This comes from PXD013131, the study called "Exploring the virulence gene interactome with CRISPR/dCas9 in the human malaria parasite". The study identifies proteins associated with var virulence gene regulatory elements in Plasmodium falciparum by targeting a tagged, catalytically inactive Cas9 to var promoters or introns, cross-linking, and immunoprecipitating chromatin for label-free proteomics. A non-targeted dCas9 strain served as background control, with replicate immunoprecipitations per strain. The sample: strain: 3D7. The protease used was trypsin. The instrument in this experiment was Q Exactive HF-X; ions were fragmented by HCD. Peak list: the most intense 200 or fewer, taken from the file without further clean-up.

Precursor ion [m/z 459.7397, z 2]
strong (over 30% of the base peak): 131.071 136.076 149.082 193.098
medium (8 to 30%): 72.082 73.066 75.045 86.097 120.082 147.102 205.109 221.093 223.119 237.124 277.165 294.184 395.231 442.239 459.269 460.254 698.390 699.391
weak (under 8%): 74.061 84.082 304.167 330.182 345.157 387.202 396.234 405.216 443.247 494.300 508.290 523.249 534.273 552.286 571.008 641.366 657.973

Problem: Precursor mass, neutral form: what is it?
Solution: That works out to 917.465 Da: (m/z − 1.00728) × 2.

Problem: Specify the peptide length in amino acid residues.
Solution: Length: 8 residues.

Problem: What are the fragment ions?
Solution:
* 294.18 = y_2
* 395.23 = y_3
* 494.30 = y_4
* 641.37 = y_5
* 698.39 = y_6
* 221.09 = b_2
* 193.10 = a_2
* 304.17 = internal GFV
* 405.22 = internal GFVT
* 72.08 = imm(V)
* 74.06 = imm(T)
* 84.08 = imm(K-NH3)
* 120.08 = imm(F)
* 136.08 = imm(Y)
* 396.23 = y_3 isotope
* 699.39 = y_6 isotope

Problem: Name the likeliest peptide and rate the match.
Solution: GYGFVTFK, confident, 99%

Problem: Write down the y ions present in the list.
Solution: y2, y3, y4, y5 and y6.

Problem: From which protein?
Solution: RNA-binding protein musashi, putative (PF3D7_0916700, Q8I2Y5), residues 182 to 189.